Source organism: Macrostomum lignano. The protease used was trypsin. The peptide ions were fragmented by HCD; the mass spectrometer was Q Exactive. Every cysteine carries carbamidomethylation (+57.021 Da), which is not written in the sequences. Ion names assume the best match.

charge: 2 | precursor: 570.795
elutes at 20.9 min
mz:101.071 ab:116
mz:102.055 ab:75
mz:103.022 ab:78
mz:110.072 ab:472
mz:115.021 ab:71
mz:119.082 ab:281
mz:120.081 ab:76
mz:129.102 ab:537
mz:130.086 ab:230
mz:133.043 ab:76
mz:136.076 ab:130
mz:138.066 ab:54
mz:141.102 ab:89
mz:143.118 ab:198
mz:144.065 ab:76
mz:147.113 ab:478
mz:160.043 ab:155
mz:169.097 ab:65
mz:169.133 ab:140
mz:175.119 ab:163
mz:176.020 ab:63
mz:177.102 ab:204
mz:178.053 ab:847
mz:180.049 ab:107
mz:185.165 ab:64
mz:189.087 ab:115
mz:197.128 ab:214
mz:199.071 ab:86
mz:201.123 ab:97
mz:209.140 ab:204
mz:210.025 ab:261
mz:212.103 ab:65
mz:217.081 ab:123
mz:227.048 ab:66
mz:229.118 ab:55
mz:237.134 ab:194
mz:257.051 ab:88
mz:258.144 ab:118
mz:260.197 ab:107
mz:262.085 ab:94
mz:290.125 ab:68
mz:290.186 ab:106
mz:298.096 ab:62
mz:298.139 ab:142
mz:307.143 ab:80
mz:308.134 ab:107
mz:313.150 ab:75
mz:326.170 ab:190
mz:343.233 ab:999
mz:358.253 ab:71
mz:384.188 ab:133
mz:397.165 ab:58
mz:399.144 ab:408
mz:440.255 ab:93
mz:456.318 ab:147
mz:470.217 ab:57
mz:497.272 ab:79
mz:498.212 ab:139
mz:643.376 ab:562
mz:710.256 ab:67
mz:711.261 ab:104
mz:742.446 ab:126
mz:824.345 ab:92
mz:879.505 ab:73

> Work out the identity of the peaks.
147.11  y1
260.20  y2
643.38  y6
742.45  y7
879.51  y8
440.26  y8^2
262.09  b2
399.14  b3
498.21  b4
298.14  b5^2
129.10  y1-H2O
130.09  y1-NH3
397.17  b7-NH3^2
470.22  a4
313.15  internal PNT
384.19  internal PNTA
497.27  internal PNTAL
110.07  imm H
133.04  imm C(cam)

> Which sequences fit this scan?
TCHVPNTALK
Confidence: almost certain, 99%
Other candidates: nothing close